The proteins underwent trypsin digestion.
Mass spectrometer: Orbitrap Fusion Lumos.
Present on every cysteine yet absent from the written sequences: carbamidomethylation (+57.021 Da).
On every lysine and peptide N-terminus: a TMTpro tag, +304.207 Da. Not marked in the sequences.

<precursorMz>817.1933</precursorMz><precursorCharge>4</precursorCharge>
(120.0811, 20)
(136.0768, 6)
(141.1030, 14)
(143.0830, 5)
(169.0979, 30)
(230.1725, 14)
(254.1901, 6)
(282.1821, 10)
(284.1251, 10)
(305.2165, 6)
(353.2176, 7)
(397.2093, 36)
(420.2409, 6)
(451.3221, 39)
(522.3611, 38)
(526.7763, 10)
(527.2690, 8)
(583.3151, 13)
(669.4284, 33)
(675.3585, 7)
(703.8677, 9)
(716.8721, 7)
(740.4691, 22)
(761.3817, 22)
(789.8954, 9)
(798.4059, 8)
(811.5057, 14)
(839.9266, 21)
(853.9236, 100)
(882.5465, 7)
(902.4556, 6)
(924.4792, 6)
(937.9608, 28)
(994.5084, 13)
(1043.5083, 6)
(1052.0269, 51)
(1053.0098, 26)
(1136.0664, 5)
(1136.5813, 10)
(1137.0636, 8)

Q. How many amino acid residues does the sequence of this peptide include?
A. The peptide has 26 residues.

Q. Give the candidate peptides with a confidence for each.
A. DYTRPDLPSGDGQPALDPAIAAAFAK
Probability correct: 99%

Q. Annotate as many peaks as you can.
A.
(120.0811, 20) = imm(F)
(136.0768, 6) = imm(Y)
(141.1030, 14) = internal PA-28
(143.0830, 5) = internal AA
(169.0979, 30) = internal PA
(230.1725, 14) = none
(254.1901, 6) = none
(282.1821, 10) = internal PAL
(284.1251, 10) = internal DPA
(305.2165, 6) = cleaved tag
(353.2176, 7) = internal PAIA
(397.2093, 36) = internal PALD
(420.2409, 6) = b1
(451.3221, 39) = y1
(522.3611, 38) = y2
(526.7763, 10) = b6^2+
(527.2690, 8) = none
(583.3151, 13) = b2
(669.4284, 33) = y3
(675.3585, 7) = b9^2+
(703.8677, 9) = b10^2+
(716.8721, 7) = none
(740.4691, 22) = y4
(761.3817, 22) = b11^2+
(789.8954, 9) = b12^2+
(798.4059, 8) = none
(811.5057, 14) = y5
(839.9266, 21) = none
(853.9236, 100) = b13^2+
(882.5465, 7) = y6
(902.4556, 6) = b14^2+
(924.4792, 6) = none
(937.9608, 28) = b15^2+
(994.5084, 13) = b16^2+
(1043.5083, 6) = b17-17^2+
(1052.0269, 51) = b17^2+
(1053.0098, 26) = none
(1136.0664, 5) = b19^2+
(1136.5813, 10) = none
(1137.0636, 8) = none

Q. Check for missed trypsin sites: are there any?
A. There are none.

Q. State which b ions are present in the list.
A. b1, b2, b6, b9, b10, b11, b12, b13, b14, b15, b16, b17 and b19.